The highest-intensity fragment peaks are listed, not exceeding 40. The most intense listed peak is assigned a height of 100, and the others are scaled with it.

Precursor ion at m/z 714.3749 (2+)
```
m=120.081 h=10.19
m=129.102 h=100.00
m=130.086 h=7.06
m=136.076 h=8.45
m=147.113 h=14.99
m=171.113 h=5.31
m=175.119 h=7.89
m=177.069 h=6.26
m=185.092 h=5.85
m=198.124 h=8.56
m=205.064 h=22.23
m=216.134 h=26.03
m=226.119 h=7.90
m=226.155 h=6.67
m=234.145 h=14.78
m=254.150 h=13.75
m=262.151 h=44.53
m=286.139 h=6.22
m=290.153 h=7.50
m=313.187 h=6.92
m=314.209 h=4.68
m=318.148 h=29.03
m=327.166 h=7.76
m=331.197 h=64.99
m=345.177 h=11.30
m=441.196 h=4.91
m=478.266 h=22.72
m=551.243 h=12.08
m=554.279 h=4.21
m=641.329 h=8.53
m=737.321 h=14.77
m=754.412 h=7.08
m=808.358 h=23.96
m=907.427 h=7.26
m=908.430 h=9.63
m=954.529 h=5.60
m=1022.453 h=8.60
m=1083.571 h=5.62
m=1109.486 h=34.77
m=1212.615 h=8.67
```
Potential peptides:
- SKEESILYFPSK	99%
PTMs: none; Calculated monoisotopic mass: 1426.7344 Da; Precursor mass error: +0.6 ppm; Stretches of unproven order: S1-K2, S5-I6
Labelled peaks:
y1-H2O: 129.102
y3: 331.197
b2: 216.134
y4: 478.266
y1: 147.113
y2: 234.145
b3: 345.177
imm. F: 120.081
y10: 1212.615
b2-H2O: 198.124
y5: 641.329
imm. Y: 136.076
b3-H2O: 327.166
y6: 754.412
y1-NH3: 130.086
y3-H2O: 313.187
y9: 1083.571
y8: 954.529
internal-SIL: 314.209

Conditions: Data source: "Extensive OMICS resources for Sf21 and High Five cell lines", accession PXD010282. The study's record names Spodoptera frugiperda and Trichoplusia ni. The sample: strain: Sf21; material: cells; extract: tryptic peptides, high pH reversed-phase prefractionated; method: MaxQuant Andromeda peak list, HCD FTMS. Digested with trypsin. Note that fragments of known charge are reported as if singly charged.